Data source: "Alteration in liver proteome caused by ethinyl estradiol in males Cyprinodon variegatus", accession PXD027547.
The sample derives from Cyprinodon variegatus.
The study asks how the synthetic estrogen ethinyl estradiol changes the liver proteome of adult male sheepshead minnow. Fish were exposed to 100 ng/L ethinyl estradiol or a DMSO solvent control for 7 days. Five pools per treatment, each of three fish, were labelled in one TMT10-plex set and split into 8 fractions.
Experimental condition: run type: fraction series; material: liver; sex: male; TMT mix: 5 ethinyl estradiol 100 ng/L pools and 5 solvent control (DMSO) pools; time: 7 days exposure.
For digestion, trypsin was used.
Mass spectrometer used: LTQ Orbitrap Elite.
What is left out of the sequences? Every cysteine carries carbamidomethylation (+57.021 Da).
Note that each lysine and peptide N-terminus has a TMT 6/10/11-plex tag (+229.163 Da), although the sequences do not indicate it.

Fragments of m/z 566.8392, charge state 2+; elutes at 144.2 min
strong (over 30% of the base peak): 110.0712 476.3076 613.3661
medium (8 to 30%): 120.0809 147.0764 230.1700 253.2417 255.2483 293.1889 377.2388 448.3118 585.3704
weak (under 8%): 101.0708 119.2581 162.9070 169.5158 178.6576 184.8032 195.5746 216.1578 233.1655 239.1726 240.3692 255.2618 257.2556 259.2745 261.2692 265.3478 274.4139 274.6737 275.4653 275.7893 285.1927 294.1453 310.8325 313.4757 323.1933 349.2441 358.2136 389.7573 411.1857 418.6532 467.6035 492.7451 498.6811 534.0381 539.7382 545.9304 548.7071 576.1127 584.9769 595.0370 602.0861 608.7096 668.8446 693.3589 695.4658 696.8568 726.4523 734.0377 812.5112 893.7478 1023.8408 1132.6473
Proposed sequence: FVHILFQ [highly likely]
Modified residues: only the fixed ones
Error: -0.4 ppm
Backbone bonds with an ion: 6 of 6
Specificity: one end was not made by the enzyme
Residues the ladder does not order: none
Ions assigned: immonium Q = 101.0708, immonium H = 110.0712, immonium F = 120.0809, y1 = 147.0764, whole tag = 230.1700, y2 = 294.1453, a1 = 349.2441, b1 = 377.2388, a2 = 448.3118, b2 = 476.3076, a3 = 585.3704, b3 = 613.3661, b4 = 726.4523